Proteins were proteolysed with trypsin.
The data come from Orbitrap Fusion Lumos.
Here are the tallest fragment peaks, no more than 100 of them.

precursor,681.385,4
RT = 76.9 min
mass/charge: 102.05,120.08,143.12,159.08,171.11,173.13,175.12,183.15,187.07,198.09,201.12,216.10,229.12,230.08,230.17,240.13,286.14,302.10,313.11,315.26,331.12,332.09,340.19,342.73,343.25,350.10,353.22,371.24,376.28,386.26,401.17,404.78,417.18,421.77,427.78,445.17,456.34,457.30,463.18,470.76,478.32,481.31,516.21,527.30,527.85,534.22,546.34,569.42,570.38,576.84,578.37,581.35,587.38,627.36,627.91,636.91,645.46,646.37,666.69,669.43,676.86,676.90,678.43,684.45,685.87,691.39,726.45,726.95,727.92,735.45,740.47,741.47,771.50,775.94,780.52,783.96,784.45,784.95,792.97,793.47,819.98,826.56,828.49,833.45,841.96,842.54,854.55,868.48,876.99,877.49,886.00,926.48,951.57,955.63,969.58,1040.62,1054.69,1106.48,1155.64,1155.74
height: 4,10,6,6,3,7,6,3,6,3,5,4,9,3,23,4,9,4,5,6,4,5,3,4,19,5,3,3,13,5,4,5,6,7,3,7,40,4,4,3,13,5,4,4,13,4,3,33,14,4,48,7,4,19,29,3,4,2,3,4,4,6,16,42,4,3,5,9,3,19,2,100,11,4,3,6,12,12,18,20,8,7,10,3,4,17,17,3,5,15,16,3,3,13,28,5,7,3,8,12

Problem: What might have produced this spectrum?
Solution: (tmt)-IILDGLDADNTVTVIAGS(ph)K(tmt)LR (prob. 0.99)

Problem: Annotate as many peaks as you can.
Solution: 175.12 is y1 | 645.46 is y3 | 470.76 is y6²⁺ | 527.30 is y7²⁺ | 576.84 is y8²⁺ | 627.36 is y9²⁺ | 676.90 is y10²⁺ | 841.96 is y13²⁺ | 343.25 is b1 | 456.34 is b2 | 569.42 is b3 | 684.45 is b4 | 741.47 is b5 | 854.55 is b6 | 969.58 is b7 | 1040.62 is b8 | 1155.64 is b9 | 771.50 is y5-H3PO4 | 386.26 is y5-H3PO4²⁺ | 842.54 is y6-H3PO4 | 421.77 is y6-H3PO4²⁺ | 955.63 is y7-H3PO4 | 478.32 is y7-H3PO4²⁺ | 1054.69 is y8-H3PO4 | 527.85 is y8-H3PO4²⁺ | 1155.74 is y9-H3PO4 | 578.37 is y9-H3PO4²⁺ | 627.91 is y10-H3PO4²⁺ | 678.43 is y11-H3PO4²⁺ | 735.45 is y12-H3PO4²⁺ | 792.97 is y13-H3PO4²⁺ | 833.45 is y13-NH3²⁺ | 828.49 is y14-H3PO4²⁺ | 886.00 is y15-H3PO4²⁺ | 926.48 is y15-NH3²⁺ | 951.57 is b7-H2O | 315.26 is a1 | 826.56 is a6 | 143.12 is internal GL-CO | 159.08 is internal DA-CO | 171.11 is internal GL | 173.13 is internal TV-CO | 187.07 is internal DA | 198.09 is internal NT-H2O | 201.12 is internal TV | 216.10 is internal NT | 229.12 is internal LD | 230.08 is internal DN | 286.14 is internal LDG | 302.10 is internal DAD | 313.11 is internal DNT-H2O | 331.12 is internal DNT | 401.17 is internal DGLD | 230.17 is tag ion | 793.47 is y13-H3PO4²⁺ iso1